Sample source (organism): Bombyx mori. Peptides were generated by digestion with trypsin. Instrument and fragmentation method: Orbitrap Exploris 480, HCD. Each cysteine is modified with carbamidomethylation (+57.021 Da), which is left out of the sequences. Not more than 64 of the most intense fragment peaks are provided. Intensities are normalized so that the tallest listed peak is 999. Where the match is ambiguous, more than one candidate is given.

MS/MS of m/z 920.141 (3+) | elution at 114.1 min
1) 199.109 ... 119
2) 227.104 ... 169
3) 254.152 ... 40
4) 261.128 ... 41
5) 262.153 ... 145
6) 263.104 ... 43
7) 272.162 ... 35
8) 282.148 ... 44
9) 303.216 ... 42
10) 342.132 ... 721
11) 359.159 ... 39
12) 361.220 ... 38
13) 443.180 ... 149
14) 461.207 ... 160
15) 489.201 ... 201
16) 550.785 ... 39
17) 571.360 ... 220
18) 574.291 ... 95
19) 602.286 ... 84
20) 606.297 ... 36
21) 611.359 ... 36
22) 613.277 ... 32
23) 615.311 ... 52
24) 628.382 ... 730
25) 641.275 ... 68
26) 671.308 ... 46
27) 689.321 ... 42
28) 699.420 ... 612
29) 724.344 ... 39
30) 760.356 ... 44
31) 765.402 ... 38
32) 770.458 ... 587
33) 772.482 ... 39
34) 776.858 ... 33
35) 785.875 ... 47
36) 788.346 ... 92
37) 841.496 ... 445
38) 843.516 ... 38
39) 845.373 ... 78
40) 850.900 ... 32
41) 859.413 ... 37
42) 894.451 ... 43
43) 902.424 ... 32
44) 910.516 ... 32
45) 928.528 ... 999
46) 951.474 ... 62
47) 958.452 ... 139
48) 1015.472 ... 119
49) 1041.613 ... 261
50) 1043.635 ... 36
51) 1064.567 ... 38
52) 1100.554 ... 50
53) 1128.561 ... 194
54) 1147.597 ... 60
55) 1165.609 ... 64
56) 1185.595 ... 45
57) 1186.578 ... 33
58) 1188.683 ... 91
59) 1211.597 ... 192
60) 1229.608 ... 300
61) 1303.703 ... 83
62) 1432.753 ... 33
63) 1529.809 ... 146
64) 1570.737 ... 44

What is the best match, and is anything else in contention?
LM[Oxidation]DQHFGLGLTPEDFLSAAAGPLVSR
Estimated confidence: near certain
Could also be: nothing close

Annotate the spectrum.
199.109 internal TP; 227.104 internal PE; 254.152 internal GLT-H2O; 261.128 b2; 262.153 y2; 263.104 internal DF; 272.162 internal GLT; 342.132 internal PED; 361.220 y3; 443.180 internal TPED; 489.201 internal PEDF; 571.360 y5; 602.286 internal PEDFL; 606.297 b11-H2O^2; 611.359 y6-NH3; 613.277 a5; 615.311 b11^2; 628.382 y6; 641.275 b5; 689.321 internal PEDFLS; 699.420 y7; 724.344 b6-CH4SO; 760.356 a6; 765.402 y15^2; 770.458 y8; 776.858 b14-H2O^2; 785.875 b14^2; 788.346 b6; 841.496 y9; 845.373 b7; 859.413 b15^2; 894.451 b8-CH4SO; 910.516 y10-H2O; 928.528 y10; 951.474 b9-CH4SO; 958.452 b8; 1015.472 b9; 1041.613 y11; 1064.567 b10-CH4SO; 1128.561 b10; 1165.609 b11-CH4SO; 1188.683 y12; 1211.597 b11-H2O; 1229.608 b11; 1303.703 y13; 1432.753 y14; 1529.809 y15; 1570.737 b14